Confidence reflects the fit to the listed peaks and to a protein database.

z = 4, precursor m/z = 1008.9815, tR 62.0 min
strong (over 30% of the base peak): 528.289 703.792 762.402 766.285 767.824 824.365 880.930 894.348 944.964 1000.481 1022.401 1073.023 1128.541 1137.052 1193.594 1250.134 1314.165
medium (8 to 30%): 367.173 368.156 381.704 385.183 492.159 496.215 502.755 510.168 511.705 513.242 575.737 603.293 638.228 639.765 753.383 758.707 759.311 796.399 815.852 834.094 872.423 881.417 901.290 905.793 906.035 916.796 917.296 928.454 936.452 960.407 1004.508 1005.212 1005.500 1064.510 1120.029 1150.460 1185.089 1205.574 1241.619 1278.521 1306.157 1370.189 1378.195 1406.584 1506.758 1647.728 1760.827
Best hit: M(ox)GGTM(ox)QQQQQQQQLLQQQQQQMQQLNQPHPQQR
How sure: confident
Chemical formula: C162H266N58O57S3; Matched intensity: 60%; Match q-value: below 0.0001; Order not shown by the fragments: M1-M5, Q20-L25, N26-Q27, P28-H29, P30-R33
Matched peaks:
- 381.704: y6^2
- 385.183: int. QQQ
- 492.159: b5-H2O
- 502.755: y8^2
- 510.168: b5
- 513.242: int. QQQQ
- 528.289: y4
- 638.228: b6
- 762.402: y6
- 766.285: b7
- 872.423: y14-NH3^2
- 880.930: y14^2
- 894.348: b8
- 936.452: y15-NH3^2
- 944.964: y15^2
- 1000.481: y16-NH3^2
- 1004.508: y8
- 1022.401: b9
- 1064.510: y17-NH3^2
- 1073.023: y17^2
- 1128.541: y18-NH3^2
- 1137.052: y18^2
- 1150.460: b10
- 1185.089: y19-NH3^2
- 1193.594: y19^2
- 1241.619: y20-NH3^2
- 1250.134: y20^2
- 1278.521: b11
- 1314.165: y21^2
- 1378.195: y22^2
- 1406.584: b12
- 1647.728: b14

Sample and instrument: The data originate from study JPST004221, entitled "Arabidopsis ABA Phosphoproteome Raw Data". Sample from Arabidopsis thaliana. The protease used was trypsin. The fragmentation method was HCD, and the measurements were made on Q Exactive.